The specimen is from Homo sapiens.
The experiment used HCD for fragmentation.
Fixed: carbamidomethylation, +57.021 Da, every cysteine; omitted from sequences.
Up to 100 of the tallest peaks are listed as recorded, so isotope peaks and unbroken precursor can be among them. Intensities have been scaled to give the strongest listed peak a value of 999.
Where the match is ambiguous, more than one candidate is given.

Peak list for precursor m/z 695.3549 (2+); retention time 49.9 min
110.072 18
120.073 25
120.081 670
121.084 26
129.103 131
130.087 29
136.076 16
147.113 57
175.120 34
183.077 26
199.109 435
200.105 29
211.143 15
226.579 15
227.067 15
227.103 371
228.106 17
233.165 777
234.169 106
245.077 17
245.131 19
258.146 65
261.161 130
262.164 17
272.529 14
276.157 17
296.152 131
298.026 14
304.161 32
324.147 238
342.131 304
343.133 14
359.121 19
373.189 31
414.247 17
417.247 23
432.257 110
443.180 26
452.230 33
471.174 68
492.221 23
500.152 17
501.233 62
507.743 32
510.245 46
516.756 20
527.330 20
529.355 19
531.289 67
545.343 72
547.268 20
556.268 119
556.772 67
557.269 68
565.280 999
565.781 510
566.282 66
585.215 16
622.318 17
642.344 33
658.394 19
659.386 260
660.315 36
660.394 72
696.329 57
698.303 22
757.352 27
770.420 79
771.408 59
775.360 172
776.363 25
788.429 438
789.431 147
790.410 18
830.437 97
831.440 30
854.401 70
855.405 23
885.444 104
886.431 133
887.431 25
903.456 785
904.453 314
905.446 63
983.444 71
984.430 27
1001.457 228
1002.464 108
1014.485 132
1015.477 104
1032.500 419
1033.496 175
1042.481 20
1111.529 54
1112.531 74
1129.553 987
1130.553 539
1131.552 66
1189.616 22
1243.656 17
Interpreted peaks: 147.113 is y1 +K | 276.157 is y2 +E | 432.257 is y3 +R | 545.343 is y4 +L | 659.386 is y5 +N | 788.429 is y6 +E | 903.456 is y7 +D | 452.230 is y7++ | 1032.500 is y8 +E | 516.756 is y8++ | 1129.553 is y9 +P | 565.280 is y9++ | 261.161 is b2 +FL | 129.103 is y1-H2O | 130.087 is y1-NH3 | 258.146 is y2-H2O | 414.247 is y3-H2O | 527.330 is y4-H2O | 770.420 is y6-H2O | 771.408 is y6-NH3 | 885.444 is y7-H2O | 886.431 is y7-NH3 | 1014.485 is y8-H2O | 507.743 is y8-H2O++ | 1112.531 is y9-NH3 | 233.165 is a2 | 199.109 is int. PE-CO | 211.143 is int. LP | 227.067 is int. ED-H2O | 227.103 is int. PE | 245.077 is int. ED | 342.131 is int. PED | 359.121 is int. DEN | 471.174 is int. PEDE | 585.215 is int. PEDEN | 698.303 is int. PEDENL | 120.081 is F immonium | 121.084 is F immonium 13C | 228.106 is int. PE 13C | 234.169 is a2 13C | 262.164 is b2 13C | 343.133 is int. PED 13C | 565.781 is y9++ 13C | 566.282 is y9++ 13C2 | 660.394 is y5 13C | 789.431 is y6 13C | 887.431 is y7-NH3 13C | 904.453 is y7 13C | 1033.496 is y8 13C | 1130.553 is y9 13C | 1131.552 is y9 13C2
Possible identities:
1. FLPEDENLREK [confident]
Modified residues: none
Monoisotopic mass: 1388.6936 Da
Precursor error: +1.2 ppm
Intensity explained: 80%
Cleavages seen: 9 of 10
Organism: Homo sapiens
Stretches of unproven order: F1-L2